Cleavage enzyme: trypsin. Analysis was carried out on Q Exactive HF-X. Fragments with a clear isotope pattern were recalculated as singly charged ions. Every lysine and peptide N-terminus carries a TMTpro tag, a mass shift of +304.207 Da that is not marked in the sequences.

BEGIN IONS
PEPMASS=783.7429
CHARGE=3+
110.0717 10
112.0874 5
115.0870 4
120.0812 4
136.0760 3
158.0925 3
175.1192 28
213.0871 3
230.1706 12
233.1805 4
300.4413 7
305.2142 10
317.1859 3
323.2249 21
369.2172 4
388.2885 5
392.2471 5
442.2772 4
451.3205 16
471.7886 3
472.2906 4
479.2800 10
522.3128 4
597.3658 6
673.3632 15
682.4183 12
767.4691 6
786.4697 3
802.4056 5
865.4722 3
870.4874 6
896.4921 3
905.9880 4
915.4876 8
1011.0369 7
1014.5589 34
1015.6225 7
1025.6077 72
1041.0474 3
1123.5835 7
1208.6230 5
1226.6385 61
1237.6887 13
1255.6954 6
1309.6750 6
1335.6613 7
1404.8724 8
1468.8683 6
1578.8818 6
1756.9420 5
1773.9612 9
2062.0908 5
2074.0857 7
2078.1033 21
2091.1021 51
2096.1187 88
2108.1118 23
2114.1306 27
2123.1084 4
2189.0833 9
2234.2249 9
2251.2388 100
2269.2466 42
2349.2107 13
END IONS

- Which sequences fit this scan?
  SSPPLRT[Phospho]PDVLESSGPAVR
ID confidence: almost certain

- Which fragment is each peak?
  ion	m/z
b7-H3PO4	1025.6077
y12	1226.6385
y10	1014.5589
y1	175.1192
y7	673.3632
b9-H3PO4	1237.6887
precursor	2349.2107
cleaved tag	305.2142
b2	479.2800
y9	915.4876
b7	1123.5835
b9	1335.6613
b12-H3PO4	1578.8818
y13-H3PO4	1309.6750
b1	392.2471
y12-H2O	1208.6230
y8	802.4056
R-NH3 immonium	112.0874
y4	442.2772
b5	786.4697
b6²⁺	471.7886
y1-NH3	158.0925

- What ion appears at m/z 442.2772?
  The peak at m/z 442.2772 is y4: the last 4 residues (PAVR), charge 1+.